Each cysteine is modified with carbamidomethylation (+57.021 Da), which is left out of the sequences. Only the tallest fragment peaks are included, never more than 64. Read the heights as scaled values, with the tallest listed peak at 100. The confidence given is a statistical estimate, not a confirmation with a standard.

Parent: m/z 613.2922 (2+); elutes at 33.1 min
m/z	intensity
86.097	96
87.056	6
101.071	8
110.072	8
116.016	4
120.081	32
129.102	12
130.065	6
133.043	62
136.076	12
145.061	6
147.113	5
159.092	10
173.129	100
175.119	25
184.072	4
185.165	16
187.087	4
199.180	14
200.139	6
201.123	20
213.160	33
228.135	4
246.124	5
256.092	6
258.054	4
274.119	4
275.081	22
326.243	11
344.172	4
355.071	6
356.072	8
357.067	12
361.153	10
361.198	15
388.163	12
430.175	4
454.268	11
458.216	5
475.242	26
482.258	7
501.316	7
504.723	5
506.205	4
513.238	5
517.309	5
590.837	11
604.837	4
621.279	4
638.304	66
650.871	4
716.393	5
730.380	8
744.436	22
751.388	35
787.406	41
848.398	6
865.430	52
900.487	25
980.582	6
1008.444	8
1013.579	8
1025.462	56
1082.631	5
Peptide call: SLCNLYNWR (0.99)
Formula: C54H80N16O15S
Share of listed intensity explained: 64%
Bond coverage: 7 of 8
Taxon: Homo sapiens
Identified fragments: 175.12 (y1 +R), 361.20 (y2 +W), 475.24 (y3 +N), 638.30 (y4 +Y), 751.39 (y5 +L), 865.43 (y6 +N), 1025.46 (y7 +C), 513.24 (y7(2+)), 201.12 (b2 +SL), 361.15 (b3 +C), 344.17 (y2-17), 458.22 (y3-17), 621.28 (y4-17), 848.40 (y6-17), 1008.44 (y7-17), 504.72 (y7-17(2+)), 173.13 (a2), 200.14 (internal NL-28), 228.14 (internal NL), 274.12 (internal LC), 275.08 (internal CN), 388.16 (internal LCN), 86.10 (immonium L/I), 87.06 (immonium N), 133.04 (immonium C(cam)), 136.08 (immonium Y), 159.09 (immonium W)

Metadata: Biological source: Homo sapiens. Experimental condition: run type: fraction series; strain: MHCC97H; material: cells; health: hepatocellular carcinoma; method: Q Exactive, data-dependent LC-MS/MS; fraction: fraction 13. Fragmentation used: HCD.